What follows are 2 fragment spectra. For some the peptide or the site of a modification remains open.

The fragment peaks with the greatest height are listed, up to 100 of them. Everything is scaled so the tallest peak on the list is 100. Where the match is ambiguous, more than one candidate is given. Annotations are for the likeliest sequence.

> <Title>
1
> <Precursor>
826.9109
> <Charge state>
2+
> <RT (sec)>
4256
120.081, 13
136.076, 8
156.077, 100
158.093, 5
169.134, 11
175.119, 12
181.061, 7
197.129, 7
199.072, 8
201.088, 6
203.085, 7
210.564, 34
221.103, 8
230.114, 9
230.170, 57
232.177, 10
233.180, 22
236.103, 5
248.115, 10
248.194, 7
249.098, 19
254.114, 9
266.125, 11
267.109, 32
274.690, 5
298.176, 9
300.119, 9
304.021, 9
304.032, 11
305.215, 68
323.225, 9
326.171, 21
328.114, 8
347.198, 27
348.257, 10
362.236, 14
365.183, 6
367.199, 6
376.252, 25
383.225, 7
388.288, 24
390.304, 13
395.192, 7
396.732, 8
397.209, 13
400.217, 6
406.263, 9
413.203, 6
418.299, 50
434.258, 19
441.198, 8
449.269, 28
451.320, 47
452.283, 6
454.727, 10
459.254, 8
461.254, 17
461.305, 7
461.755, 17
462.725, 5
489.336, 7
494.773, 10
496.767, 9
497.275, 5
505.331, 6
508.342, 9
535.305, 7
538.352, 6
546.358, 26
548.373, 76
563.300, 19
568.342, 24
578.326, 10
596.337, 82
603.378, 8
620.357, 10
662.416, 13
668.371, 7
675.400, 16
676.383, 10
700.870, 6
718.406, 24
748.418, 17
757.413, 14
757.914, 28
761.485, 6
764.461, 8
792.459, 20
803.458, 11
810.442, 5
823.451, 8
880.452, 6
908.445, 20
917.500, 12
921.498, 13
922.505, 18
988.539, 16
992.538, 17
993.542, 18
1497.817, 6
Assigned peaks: 156.08 is y1, 362.24 is b1, 449.27 is b2, 596.34 is b3, 792.46 is b5, 921.50 is b6, 992.54 is b7, 266.13 is y2-H2O, 267.11 is y2-NH3, 578.33 is b3-H2O, 568.34 is a3, 764.46 is a5, 326.17 is int. PVE, 397.21 is int. PVEA, 120.08 is F immonium, 305.22 is tag ion, 993.54 is b7 isotope
Best hit: (+304.21)-GSFPVEAVM(+15.99)MQH
Estimated probability: 0.50
Could also be: (+304.21)-GSFPVEAVMM(+15.99)QH 0.45
The fragments leave the site open.

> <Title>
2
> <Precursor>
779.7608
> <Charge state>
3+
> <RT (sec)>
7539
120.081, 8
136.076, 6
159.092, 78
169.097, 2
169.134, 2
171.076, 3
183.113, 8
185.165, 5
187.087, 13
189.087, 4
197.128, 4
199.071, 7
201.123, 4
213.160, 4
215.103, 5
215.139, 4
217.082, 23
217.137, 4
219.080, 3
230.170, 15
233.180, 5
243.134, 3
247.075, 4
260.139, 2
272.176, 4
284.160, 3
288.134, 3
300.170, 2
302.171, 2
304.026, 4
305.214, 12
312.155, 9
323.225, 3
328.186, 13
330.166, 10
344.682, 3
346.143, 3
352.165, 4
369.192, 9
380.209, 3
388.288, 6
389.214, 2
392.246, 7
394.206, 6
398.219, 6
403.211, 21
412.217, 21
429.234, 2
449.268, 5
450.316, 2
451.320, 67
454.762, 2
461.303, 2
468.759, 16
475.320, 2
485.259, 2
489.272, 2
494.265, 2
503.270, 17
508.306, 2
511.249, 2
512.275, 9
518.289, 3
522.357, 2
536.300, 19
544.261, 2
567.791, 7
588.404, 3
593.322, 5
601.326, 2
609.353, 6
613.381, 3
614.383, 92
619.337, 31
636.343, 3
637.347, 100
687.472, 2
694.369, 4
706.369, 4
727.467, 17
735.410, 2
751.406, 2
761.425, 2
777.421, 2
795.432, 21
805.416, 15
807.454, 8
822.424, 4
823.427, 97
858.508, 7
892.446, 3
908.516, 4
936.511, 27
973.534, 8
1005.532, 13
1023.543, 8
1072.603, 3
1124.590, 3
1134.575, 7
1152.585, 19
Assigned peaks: 451.32 is y1, 614.38 is y2, 727.47 is y3, 858.51 is y4, 973.53 is y5, 1072.60 is y6, 601.33 is y12 3+, 392.25 is b1, 449.27 is b2, 536.30 is b3, 637.35 is b4, 823.43 is b5, 936.51 is b6, 1023.54 is b7, 1152.59 is b8, 518.29 is b3-H2O, 619.34 is b4-H2O, 805.42 is b5-H2O, 1005.53 is b7-H2O, 1134.58 is b8-H2O, 508.31 is a3, 609.35 is a4, 795.43 is a5, 908.52 is a6, 1124.59 is a8, 171.08 is int. ST-H2O, 183.11 is int. IS-H2O, 185.17 is int. IV-CO, 189.09 is int. ST, 199.07 is int. SE-H2O, 201.12 is int. IS, 213.16 is int. IV, 215.10 is int. VD, 215.14 is int. EI-CO, 217.08 is int. SE, 219.08 is int. DM-CO, 243.13 is int. EI, 247.08 is int. DM, 260.14 is int. TW-CO, 272.18 is int. WI-CO, 288.13 is int. TW, 300.17 is int. WI, 312.16 is int. ISE-H2O, 328.19 is int. IVD, 330.17 is int. ISE, 346.14 is int. VDM, 429.23 is int. SEIV, 136.08 is Y immonium, 159.09 is W immonium, 305.21 is tag ion
Best hit: (+304.21)-SGSTWISEIVDMIYK(+304.21)
Estimated probability: 0.75
Could also be: n/a

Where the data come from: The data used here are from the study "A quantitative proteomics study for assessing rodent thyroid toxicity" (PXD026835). Derived from Rattus norvegicus. The sample: strain: Wistar (RjHan:WI), male; material: liver; fraction: 1. For digestion, trypsin was used. For these measurements the instrument was Q Exactive HF and fragmentation was done by HCD.